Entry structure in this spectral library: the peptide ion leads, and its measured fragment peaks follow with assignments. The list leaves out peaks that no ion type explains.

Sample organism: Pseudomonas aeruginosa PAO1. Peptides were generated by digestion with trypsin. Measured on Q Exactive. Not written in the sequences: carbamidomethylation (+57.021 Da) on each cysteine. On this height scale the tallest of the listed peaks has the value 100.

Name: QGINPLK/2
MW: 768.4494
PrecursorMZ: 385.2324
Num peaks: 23
158.092 9 a(2)
168.077 13 b(2)-H2O
169.061 10 b(2)-NH3
183.149 32 internal PL-CO
186.086 2 b(2)
211.144 17 internal PL
212.103 5 internal NP
228.134 12 internal IN
242.186 3 y(2)-H2O
260.197 19 y(2)
281.159 8 b(3)-H2O
282.145 10 b(3)-NH3
325.186 8 internal INP
357.249 68 y(3)
376.225 25 precursor-H2O^2
395.203 100 b(4)-H2O
413.213 9 b(4)
454.267 10 y(4)-NH3
471.294 21 y(4)
492.256 9 b(5)-H2O
493.245 3 b(5)-NH3
605.336 3 b(6)-H2O
641.395 11 y(6)
Certainty: 99%

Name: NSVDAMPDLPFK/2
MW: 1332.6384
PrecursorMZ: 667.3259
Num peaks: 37
159.112 9 internal SV-CO
174.087 32 a(2)
184.071 11 b(2)-H2O
187.108 6 internal SV
202.082 40 b(2)
211.143 2 internal LP
213.086 13 internal PD
215.102 6 internal VD
217.133 13 internal PF-CO
245.129 13 internal PF
283.139 24 b(3)-H2O
284.123 12 b(3)-NH3
286.139 12 internal VDA
294.180 13 y(2)
301.149 21 b(3)
302.134 3 internal SVD
318.112 7 internal DAM
326.170 15 internal PDL
344.126 3 internal MPD
358.704 2 y(6)^2
373.223 8 y(3)-H2O
391.233 100 y(3)
398.163 2 b(4)-H2O
399.150 6 b(4)-NH3
416.176 6 b(4)
423.225 2 internal PDLP
469.201 3 b(5)-H2O
486.307 3 y(4)-H2O
487.211 2 b(5)
504.317 33 y(4)
619.339 2 y(5)
698.388 2 y(6)-H2O
716.395 71 y(6)
847.435 19 y(7)
918.471 17 y(8)
1033.498 43 y(9)
1132.563 11 y(10)
Certainty: 99%

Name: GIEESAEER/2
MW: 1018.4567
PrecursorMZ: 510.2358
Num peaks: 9
158.093 7 y(1)-NH3
171.112 51 b(2)
175.119 39 y(1)
304.161 66 y(2)
433.206 32 y(3)
591.273 73 y(5)
720.317 77 y(6)
831.348 17 y(7)-H2O
849.358 100 y(7)
Certainty: 99%